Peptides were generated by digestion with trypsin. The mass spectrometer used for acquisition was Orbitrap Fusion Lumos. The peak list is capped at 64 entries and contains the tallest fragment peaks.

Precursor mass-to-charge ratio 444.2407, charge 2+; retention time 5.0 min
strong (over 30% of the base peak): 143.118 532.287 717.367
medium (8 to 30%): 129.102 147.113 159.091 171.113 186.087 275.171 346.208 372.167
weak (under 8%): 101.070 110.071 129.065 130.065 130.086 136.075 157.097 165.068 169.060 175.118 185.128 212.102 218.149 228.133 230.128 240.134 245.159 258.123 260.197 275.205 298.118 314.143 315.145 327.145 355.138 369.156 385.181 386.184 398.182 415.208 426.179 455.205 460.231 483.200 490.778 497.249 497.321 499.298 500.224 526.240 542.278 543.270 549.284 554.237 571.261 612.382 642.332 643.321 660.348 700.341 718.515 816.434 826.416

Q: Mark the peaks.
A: 101.07 Q immonium, 129.07 internal AG, 129.10 y1-H2O+, 130.09 y1-NH3+, 143.12 a2+, 147.11 y1+, 157.10 internal VG, 159.09 W immonium, 171.11 b2+, 186.09 internal GQ, 218.15 y2+, 228.13 b3+, 230.13 internal WA-CO, 258.12 internal WA, 275.17 y3+, 315.15 internal QW, 346.21 y4+, 372.17 internal GQW, 386.18 internal QWA, 532.29 y5+, 643.32 y6-NH3+, 660.35 y6+, 700.34 y7-NH3+, 717.37 y7+, 816.43 y8+

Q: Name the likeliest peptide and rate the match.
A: AVGQWAGAK
Certainty: 99%

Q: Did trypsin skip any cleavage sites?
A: Missed sites: 0.

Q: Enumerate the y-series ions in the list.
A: y1, y2, y3, y4, y5, y6, y7 and y8.

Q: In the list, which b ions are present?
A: b2 and b3.